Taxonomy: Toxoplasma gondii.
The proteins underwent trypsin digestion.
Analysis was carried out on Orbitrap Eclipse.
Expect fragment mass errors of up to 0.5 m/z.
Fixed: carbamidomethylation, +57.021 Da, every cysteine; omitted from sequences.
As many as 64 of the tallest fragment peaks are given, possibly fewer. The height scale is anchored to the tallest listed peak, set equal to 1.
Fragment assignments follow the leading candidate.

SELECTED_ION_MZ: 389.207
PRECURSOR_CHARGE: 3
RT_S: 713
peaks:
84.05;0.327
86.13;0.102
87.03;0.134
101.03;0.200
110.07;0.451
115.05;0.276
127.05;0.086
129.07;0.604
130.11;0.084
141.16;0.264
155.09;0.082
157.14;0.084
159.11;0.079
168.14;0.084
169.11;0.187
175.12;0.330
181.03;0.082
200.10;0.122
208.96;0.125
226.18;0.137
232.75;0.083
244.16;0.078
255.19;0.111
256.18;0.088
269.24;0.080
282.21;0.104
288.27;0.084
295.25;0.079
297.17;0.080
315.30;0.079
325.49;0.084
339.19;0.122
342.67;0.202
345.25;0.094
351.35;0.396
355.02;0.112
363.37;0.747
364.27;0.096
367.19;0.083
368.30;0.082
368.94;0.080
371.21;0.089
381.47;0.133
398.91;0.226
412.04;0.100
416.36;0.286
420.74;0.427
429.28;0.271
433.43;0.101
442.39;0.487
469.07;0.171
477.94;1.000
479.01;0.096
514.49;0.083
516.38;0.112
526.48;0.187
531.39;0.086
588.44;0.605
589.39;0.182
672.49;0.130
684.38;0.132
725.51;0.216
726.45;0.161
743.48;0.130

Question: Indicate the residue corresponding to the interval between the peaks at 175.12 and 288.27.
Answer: The peaks are 113.15 apart, matching leucine or isoleucine (L/I) with residue mass 113.08.

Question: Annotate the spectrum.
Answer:
y1	175.12
y2	288.27
y3	416.36
y4	531.39
y5	588.44
y6	725.51
y6^2+	363.37
y7^2+	398.91
y8^2+	442.39
y9^2+	477.94
y10^2+	526.48
y10^3+	351.35
b2	115.05
y1-H2O	157.14
a4	255.19
immonium L/I	86.13
immonium H	110.07
y5 M+1	589.39

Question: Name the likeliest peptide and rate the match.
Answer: {"GGPASAHGDKLR": 0.99}

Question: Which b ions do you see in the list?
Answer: b2.

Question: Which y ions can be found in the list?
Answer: y1, y2, y3, y4, y5, y6, y7, y8, y9 and y10.

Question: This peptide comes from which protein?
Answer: Myosin E (TGME49_239560, A0A125YIV9), residues 13 to 24.